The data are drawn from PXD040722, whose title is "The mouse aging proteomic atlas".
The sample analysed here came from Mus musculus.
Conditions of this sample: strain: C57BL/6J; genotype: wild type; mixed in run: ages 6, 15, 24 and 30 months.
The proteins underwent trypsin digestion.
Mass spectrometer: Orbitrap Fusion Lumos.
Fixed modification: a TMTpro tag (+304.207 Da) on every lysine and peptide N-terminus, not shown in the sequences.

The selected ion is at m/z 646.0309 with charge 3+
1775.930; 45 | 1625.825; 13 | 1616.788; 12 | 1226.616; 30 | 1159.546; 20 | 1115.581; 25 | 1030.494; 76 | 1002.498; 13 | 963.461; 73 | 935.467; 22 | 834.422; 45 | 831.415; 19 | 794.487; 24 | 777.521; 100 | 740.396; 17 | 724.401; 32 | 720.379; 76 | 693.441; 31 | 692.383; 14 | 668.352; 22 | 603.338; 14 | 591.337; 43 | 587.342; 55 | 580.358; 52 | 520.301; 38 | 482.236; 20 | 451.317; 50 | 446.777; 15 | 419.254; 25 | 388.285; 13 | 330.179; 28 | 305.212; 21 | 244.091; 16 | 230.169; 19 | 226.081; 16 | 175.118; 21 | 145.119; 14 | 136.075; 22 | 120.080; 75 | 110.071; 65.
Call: FSEYVNN(deam)GLKR
Reliability: confident
Mods: deamidation on N7; Chemical formula: C75[13C]14H140N18[15N]4O25; Mass error: -0.1 ppm; Explained intensity: 24%; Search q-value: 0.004; Residues whose order the peaks leave open: F1-E3, V5-N6, G8-K10
Explained peaks:
1775.930; 45 n/a | 1625.825; 13 n/a | 1616.788; 12 n/a | 1226.616; 30 n/a | 1159.546; 20 b7 | 1115.581; 25 n/a | 1030.494; 76 n/a | 1002.498; 13 n/a | 963.461; 73 n/a | 935.467; 22 n/a | 834.422; 45 n/a | 831.415; 19 b4 | 794.487; 24 n/a | 777.521; 100 y4 | 740.396; 17 n/a | 724.401; 32 n/a | 720.379; 76 n/a | 693.441; 31 n/a | 692.383; 14 n/a | 668.352; 22 b3 | 603.338; 14 n/a | 591.337; 43 n/a | 587.342; 55 n/a | 580.358; 52 n/a | 520.301; 38 n/a | 482.236; 20 n/a | 451.317; 50 n/a | 446.777; 15 y5(2+) | 419.254; 25 n/a | 388.285; 13 n/a | 330.179; 28 n/a | 305.212; 21 whole tag | 244.091; 16 n/a | 230.169; 19 n/a | 226.081; 16 n/a | 175.118; 21 y1 | 145.119; 14 n/a | 136.075; 22 immonium Y | 120.080; 75 immonium F | 110.071; 65 n/a.